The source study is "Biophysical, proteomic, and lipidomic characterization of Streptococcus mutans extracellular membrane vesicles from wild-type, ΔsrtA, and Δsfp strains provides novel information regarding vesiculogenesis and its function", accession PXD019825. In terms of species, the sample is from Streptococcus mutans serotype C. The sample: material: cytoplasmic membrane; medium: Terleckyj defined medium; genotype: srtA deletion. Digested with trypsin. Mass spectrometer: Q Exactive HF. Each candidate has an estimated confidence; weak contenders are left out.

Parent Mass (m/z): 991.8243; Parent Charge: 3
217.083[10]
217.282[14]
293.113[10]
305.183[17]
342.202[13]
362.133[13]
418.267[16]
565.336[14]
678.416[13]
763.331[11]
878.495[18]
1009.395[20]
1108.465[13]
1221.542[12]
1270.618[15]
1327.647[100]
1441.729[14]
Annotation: 305.183 is y3 +SAK, 418.267 is y4 +L, 565.336 is y5 +F, 678.416 is y6 +L, 878.495 is y8 +AE, 1270.618 is y11 +DNY, 1327.647 is y12 +G, 217.083 is b2 +DT, 1009.395 is b8, 1108.465 is b9 +V, 1221.542 is b10 +L, 362.133 is b3-18, 293.113 is int YE, 342.202 is int LEV
Putative IDs:
1. DTYEEELEVLLAQIGDNYAELFLSAK	high
Molecular formula: C134H205N29O47
Monoisotopic mass: 2972.4543 Da
Error: -1.1 ppm
Source protein: CRISPR-associated endonuclease Cas9 (cas9, Q8DTE3)
Position in protein: 269-294
Stretches of unproven order: D1-T2, Y3-E8, L11-I14, D16-Y18, A19-E20, S24-K26